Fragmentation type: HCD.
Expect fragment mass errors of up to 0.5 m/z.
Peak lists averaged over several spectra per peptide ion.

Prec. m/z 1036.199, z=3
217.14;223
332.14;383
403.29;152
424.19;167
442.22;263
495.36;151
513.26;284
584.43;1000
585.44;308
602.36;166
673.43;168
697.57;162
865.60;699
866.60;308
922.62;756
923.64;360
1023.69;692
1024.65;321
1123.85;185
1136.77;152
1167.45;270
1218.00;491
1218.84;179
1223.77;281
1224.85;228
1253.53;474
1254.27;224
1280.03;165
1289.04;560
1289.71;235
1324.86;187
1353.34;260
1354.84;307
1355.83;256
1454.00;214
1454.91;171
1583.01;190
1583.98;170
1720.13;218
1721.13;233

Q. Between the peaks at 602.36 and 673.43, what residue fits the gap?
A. Spacing 71.07 -> alanine (A), residue mass 71.04.

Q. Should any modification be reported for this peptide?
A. No, nothing to report.

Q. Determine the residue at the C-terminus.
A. Arginine, i.e. R.

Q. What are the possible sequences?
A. SEDAGAAATSASLAALHEVMSLTGPALPGAALR
P(correct): 0.99
Lower-ranked matches: nothing close

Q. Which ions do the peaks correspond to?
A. b2 (217.14); b3 (332.14); b4 (403.29); b5-H2O (442.22); b6-H2O (513.26); y6 (584.43); y6 13C (585.44); b7 (602.36); b8 (673.43); y7 (697.57); y9 (865.60); y9 13C (866.60); y10 (922.62); y10 13C (923.64); y11 (1023.69); y11 13C (1024.65); y23^2 (1123.85); y12 (1136.77); y24^2 (1167.45); y25^2 (1218.00); y13 (1223.77); y13 13C (1224.85); y26^2 (1253.53); y27^2 (1289.04); y14 (1354.84); y14 13C (1355.83); y15 (1454.00); y15 13C (1454.91); y16 (1583.01); y16 13C (1583.98); y17 (1720.13); y17 13C (1721.13)

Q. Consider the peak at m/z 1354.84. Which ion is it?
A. Peak at m/z 1354.84, assigned y14: the last 14 residues (MSLTGPALPGAALR), charge 1+.

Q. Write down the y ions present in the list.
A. y6, y7, y9, y10, y11, y12, y13, y14, y15, y16, y17, y23, y24, y25, y26 and y27.

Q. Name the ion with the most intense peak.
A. m/z 584.43 is labelled y6, which refers to the last 6 residues (PGAALR), charge 1+.

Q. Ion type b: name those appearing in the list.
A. b2, b3, b4, b7 and b8.